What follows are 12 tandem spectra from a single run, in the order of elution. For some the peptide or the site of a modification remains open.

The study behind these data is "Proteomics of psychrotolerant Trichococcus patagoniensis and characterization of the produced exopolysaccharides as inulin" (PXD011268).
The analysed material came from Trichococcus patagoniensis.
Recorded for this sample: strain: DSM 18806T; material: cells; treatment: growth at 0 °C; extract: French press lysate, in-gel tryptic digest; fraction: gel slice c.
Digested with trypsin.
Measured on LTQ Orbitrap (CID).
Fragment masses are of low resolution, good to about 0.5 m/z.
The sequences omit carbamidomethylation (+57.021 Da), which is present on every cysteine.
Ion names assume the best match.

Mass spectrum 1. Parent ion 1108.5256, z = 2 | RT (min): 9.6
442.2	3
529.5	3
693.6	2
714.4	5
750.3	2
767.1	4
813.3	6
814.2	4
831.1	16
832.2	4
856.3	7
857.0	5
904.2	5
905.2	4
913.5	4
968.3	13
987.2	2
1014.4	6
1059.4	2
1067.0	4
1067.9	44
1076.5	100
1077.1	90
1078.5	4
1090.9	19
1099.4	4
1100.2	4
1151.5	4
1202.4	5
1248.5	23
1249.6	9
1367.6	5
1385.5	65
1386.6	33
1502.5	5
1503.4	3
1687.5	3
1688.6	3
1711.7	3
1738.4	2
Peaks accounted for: y4 at 442.2 | y7 at 714.4 | b8-H2O at 813.3 | b8 at 831.1 | b8 13C at 832.2 | y17++ at 856.3 | y18++ at 913.5 | b9 at 968.3 | y11 at 1014.4 | parent-H2O++ at 1099.4 | y12 at 1151.5 | b11 at 1202.4 | y13 at 1248.5 | y13 13C at 1249.6 | y14-H2O at 1367.6 | y14 at 1385.5 | y14 13C at 1386.6 | b15 at 1502.5 | b15 13C at 1503.4 | b17 at 1687.5 | b17 13C at 1688.6 | y17 at 1711.7
First choice: GSVM(+15.99)NPNDHPHGGGEGKSPIGR, highly likely
Monoisotopic mass: 2215.0189 Da | Precursor error: +8.0 ppm | Precursor neutral mass: 2215.037 Da

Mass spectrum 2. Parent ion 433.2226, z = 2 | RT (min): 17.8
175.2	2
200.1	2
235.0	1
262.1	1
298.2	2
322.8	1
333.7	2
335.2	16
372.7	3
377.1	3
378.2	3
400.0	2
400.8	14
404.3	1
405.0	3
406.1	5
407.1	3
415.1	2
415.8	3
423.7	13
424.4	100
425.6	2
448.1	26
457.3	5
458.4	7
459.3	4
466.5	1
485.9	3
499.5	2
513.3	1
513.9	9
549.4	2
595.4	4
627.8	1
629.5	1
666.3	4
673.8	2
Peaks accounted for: y5++ at 333.7 | y2 at 335.2 | parent-H2O++ at 424.4 | y3 at 448.1 | y4 at 595.4 | y5 at 666.3
First choice: QAAFICR, almost certain
Monoisotopic mass: 864.4276 Da | Precursor error: +3.5 ppm | Precursor neutral mass: 864.431 Da

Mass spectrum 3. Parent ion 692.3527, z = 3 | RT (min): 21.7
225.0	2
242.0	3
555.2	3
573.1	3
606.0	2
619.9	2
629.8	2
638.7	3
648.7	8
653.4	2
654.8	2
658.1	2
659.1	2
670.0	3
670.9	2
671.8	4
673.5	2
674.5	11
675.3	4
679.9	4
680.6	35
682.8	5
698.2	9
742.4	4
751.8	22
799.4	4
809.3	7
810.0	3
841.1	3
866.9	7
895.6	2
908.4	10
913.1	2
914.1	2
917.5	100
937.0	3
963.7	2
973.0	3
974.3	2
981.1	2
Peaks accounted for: b2 at 242.0 | b5-H2O at 555.2 | b5 at 573.1 | b11-H2O++ at 629.8 | b11++ at 638.7 | b6 at 670.0 | b12-H2O++ or b12-NH3++ at 680.6 | y7 at 698.2 | y14++ at 751.8 | y8 at 799.4 | y16++ at 866.9 | y17-H2O++ at 908.4 | y17++ at 917.5
First choice: IQTDDPTERGYTPAAALQK, highly likely
Monoisotopic mass: 2074.0331 Da | Precursor error: +1.5 ppm | Precursor neutral mass: 2074.036 Da

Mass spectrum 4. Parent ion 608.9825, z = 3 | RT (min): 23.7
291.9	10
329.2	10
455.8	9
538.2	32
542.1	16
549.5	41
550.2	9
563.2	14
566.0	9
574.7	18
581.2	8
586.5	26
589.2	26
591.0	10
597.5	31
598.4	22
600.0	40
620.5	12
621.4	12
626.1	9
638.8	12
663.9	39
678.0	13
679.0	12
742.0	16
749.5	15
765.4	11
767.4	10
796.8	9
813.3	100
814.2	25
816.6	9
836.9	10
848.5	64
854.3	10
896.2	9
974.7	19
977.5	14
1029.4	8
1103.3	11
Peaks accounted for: y3 at 329.2 | y5 at 549.5 | b11++ at 574.7 | y7 at 749.5 | y15++ at 813.3
First choice: AQGSILTNKYAEGYPGR, more likely than not; else AQGSLLTNKYAEGYPGR, less likely
The I/L forms fit the peaks equally well.
Precursor neutral mass: 1823.926 Da

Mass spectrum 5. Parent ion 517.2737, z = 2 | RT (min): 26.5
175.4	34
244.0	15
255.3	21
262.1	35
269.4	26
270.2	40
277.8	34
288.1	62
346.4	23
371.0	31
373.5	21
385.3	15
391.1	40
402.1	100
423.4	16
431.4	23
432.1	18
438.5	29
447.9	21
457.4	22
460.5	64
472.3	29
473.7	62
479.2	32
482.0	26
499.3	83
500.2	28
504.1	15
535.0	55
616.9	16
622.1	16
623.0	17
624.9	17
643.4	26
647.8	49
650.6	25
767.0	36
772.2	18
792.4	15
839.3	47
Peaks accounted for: b2-H2O at 244.0 | b2 at 262.1 | y2-H2O at 270.2 | y2 at 288.1 | b3 at 391.1 | b4 at 504.1 | y5 at 643.4
First choice: M(+15.99)NEIIELR, almost certain
Monoisotopic mass: 1032.5274 Da | Precursor error: +5.3 ppm | Precursor neutral mass: 1032.533 Da

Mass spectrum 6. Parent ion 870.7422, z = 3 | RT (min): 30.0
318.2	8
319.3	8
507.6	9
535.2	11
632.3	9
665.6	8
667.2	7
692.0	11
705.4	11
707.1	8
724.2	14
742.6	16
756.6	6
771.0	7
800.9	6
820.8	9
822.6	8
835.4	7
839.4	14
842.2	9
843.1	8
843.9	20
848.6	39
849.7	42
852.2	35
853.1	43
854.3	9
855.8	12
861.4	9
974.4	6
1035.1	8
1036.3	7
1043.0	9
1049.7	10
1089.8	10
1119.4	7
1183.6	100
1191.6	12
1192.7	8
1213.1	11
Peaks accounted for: y11++ at 632.3 | b15++ at 855.8 | b21++ at 1183.6
First choice: NIIADTEM(+15.99)RSSISEFPADRSEPE, highly likely
Monoisotopic mass: 2609.1915 Da | Precursor error: +5.1 ppm | Precursor neutral mass: 2609.205 Da

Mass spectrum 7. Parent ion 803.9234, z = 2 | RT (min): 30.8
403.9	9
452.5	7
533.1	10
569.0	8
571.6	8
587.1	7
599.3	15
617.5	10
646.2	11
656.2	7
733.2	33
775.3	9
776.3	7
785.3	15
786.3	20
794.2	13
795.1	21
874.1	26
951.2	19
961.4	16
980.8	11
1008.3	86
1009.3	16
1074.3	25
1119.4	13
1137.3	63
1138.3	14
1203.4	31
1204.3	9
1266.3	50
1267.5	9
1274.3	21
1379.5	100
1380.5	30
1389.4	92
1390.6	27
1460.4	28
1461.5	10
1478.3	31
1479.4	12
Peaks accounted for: y4 at 403.9 | y5 at 533.1 | y11++ at 569.0 | b5 at 599.3 | y6 at 646.2 | b6 at 656.2 | y7 at 733.2 | a7 at 775.3 | b7-H2O at 785.3 | b7-NH3 or y8-H2O at 786.3 | b8 at 874.1 | y9 at 951.2 | b9 at 961.4 | y10 at 1008.3 | y10 13C at 1009.3 | b10 at 1074.3 | y11-H2O at 1119.4 | y11 at 1137.3 | y11 13C at 1138.3 | b11 at 1203.4 | b11 13C at 1204.3 | y12 at 1266.3 | y12 13C at 1267.5 | b12 at 1274.3 | y13 at 1379.5 | y13 13C at 1380.5 | b13 at 1389.4 | b14 at 1460.4 | b14 13C at 1461.5 | y14 at 1478.3 | y14 13C at 1479.4
First choice: KVLEEGFASLEADAK, almost certain
Monoisotopic mass: 1605.8250 Da | Precursor error: +4.5 ppm | Precursor neutral mass: 1605.832 Da

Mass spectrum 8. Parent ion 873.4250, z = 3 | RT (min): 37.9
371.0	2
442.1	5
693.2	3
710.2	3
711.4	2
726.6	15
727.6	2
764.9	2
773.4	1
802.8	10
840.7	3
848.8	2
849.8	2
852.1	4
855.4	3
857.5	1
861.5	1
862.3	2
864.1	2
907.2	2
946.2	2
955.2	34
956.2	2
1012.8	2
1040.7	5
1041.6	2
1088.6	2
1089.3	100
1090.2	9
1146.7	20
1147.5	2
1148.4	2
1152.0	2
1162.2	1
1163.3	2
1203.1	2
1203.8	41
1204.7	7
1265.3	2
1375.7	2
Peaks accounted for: b4 at 442.1 | b7-NH3 at 693.2 | b7 at 710.2 | b7 13C at 711.4 | y18+++ at 726.6 | y20+++ at 802.8 | y15++ at 955.2 | y17++ at 1040.7 | y18++ at 1089.3 | y19++ at 1146.7 | y20++ at 1203.8
First choice: VLNDPGNPDTIEDYERWTQISR, highly likely
Monoisotopic mass: 2617.2409 Da | Precursor error: +4.7 ppm | Precursor neutral mass: 2617.253 Da

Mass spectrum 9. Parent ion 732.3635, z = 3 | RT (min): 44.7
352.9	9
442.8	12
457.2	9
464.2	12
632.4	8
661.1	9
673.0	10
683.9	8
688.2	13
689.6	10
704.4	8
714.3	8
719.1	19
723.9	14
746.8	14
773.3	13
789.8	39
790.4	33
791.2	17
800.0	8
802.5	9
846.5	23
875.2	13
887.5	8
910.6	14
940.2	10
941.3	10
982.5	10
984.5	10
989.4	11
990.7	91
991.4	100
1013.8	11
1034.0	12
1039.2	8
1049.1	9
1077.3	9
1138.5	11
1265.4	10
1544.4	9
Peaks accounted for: b7++ at 352.9 | y18+++ at 661.1 | b7 at 704.4 | y13++ at 746.8 | y14++ at 789.8 | y15++ at 846.5 | y16++ at 875.2 | y18++ at 991.4 | y11 at 1265.4
First choice: TITMGISLLDCIDSDGEKAR, highly likely
Monoisotopic mass: 2194.0610 Da | Precursor error: +3.5 ppm | Precursor neutral mass: 2194.069 Da

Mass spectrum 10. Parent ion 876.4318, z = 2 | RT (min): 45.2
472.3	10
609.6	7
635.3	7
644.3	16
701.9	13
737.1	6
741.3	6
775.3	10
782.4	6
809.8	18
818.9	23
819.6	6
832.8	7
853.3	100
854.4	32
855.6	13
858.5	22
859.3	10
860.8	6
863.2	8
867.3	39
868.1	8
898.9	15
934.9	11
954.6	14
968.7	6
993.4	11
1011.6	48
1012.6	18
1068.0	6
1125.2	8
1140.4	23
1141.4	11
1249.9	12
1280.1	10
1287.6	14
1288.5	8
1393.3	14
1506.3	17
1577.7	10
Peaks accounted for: y4 at 472.3 | y11-H2O++ at 635.3 | y11++ at 644.3 | y12++ at 701.9 | b6 at 741.3 | y13++ at 775.3 | y14-H2O++ at 809.8 | y14++ at 818.9 | y7 at 853.3 | y7 13C at 854.4 | parent-H2O++ at 867.3 | y8 at 954.6 | y9-H2O at 993.4 | y9 at 1011.6 | y9 13C at 1012.6 | b10-H2O at 1125.2 | y10 at 1140.4 | y10 13C at 1141.4 | b11 at 1280.1 | y11 at 1287.6 | y11 13C at 1288.5 | b12 at 1393.3 | b13 at 1506.3 | b14 at 1577.7
First choice: DSFDFEGTPFHLIAR, almost certain
Monoisotopic mass: 1750.8315 Da | Precursor error: +10.0 ppm | Precursor neutral mass: 1750.849 Da

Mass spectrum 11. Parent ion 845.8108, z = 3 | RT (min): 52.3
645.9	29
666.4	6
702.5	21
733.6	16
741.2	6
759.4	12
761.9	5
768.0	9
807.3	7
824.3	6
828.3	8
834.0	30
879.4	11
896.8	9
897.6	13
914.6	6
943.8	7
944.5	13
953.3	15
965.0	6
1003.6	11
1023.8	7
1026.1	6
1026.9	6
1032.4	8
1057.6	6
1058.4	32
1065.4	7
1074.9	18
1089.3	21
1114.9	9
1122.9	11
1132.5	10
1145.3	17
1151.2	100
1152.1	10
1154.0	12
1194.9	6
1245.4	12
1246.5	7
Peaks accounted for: y12++ at 645.9 | y13++ at 702.5 | y14++ at 759.4 | y21+++ at 768.0 | y16++ at 879.4 | y17++ at 944.5 | y19++ at 1058.4 | b20++ at 1074.9 | y20++ at 1122.9 | b10 at 1132.5 | y21++ at 1151.2 | b11 at 1245.4 | b11 13C at 1246.5
First choice: FSGEDLEQLLIPIGKYSIGSLKK, almost certain
Monoisotopic mass: 2534.3996 Da | Precursor error: +4.3 ppm | Precursor neutral mass: 2534.411 Da

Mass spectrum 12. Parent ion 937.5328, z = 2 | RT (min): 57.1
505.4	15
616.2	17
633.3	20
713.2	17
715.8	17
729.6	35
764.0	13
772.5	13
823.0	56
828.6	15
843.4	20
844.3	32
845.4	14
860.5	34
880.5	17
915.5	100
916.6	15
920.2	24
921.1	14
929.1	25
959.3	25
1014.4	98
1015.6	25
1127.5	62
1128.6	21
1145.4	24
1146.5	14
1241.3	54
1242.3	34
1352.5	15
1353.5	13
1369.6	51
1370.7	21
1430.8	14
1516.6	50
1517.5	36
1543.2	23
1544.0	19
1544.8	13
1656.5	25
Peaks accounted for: y6 at 616.2 | b5 at 633.3 | b13++ at 715.8 | y7 at 729.6 | b14++ at 772.5 | y15++ at 823.0 | b7-NH3 at 843.4 | y8 at 844.3 | y8 13C at 845.4 | b7 at 860.5 | y16++ at 880.5 | y9 at 915.5 | y9 13C at 916.6 | b8 at 959.3 | y10 at 1014.4 | y10 13C at 1015.6 | y11 at 1127.5 | y11 13C at 1128.6 | b10 at 1145.4 | b10 13C at 1146.5 | y12 at 1241.3 | y12 13C at 1242.3 | y13 at 1369.6 | y13 13C at 1370.7 | b13 at 1430.8 | y14 at 1516.6 | y14 13C at 1517.5 | b15 at 1656.5
First choice: NDKFQNLVADITAIIAK, almost certain
Monoisotopic mass: 1873.0309 Da | Precursor error: +10.7 ppm | Precursor neutral mass: 1873.051 Da